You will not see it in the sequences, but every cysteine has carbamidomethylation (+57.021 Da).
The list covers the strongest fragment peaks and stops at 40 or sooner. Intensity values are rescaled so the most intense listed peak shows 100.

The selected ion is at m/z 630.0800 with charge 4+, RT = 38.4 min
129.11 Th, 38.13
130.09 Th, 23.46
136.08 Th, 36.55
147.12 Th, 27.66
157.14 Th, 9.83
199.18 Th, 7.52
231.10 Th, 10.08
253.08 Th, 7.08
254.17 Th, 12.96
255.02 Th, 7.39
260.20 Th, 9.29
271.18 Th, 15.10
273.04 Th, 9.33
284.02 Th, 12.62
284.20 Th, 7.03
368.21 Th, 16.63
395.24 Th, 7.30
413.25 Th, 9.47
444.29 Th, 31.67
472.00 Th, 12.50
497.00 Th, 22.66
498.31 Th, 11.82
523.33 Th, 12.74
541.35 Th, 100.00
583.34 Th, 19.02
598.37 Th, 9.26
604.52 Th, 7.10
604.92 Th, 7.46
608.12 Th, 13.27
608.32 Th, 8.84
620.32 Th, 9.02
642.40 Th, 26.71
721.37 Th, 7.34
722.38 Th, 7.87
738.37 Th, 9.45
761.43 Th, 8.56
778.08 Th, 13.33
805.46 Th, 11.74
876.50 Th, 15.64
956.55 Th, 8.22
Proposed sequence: [Carbamyl]-GEGHHLKSKRPNPCAYTPPSLK (0.60)
Peaks accounted for:
260.20: y2
271.18: y5^2
523.33: y5-18

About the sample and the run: The specimen is from Homo sapiens. Method used for fragmentation: HCD.